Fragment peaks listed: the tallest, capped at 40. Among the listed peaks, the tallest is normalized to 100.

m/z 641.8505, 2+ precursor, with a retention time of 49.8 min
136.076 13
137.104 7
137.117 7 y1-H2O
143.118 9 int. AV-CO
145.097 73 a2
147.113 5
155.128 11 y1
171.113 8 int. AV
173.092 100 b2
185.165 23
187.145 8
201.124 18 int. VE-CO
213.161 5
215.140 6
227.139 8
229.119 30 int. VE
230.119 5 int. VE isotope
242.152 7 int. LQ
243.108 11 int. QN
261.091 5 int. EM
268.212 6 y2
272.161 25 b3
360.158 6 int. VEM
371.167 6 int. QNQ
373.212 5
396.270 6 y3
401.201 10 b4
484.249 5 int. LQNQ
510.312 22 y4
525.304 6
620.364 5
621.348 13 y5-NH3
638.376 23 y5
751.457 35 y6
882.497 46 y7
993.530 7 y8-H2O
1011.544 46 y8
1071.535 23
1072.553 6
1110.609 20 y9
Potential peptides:
  TAVEMLQNQLK[Label:13C(6)15N(2)] (prob. 99%)
Modified residues: a heavy SILAC label on K11; Calculated monoisotopic mass: 1281.6842 Da; Mass error: +1.7 ppm; Share of listed intensity explained: 82%; Backbone bonds with an ion: 9 of 10

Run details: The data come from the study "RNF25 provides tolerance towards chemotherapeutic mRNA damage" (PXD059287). Sampled organism(s): Homo sapiens. The sample: strain: HAP1; material: cells; dose: 5 µM; time: 4 hours; extract: diGly (ubiquitin remnant) peptide enrichment. Protease for the digest: trypsin. For these measurements the instrument was Q Exactive Plus and fragmentation was done by HCD.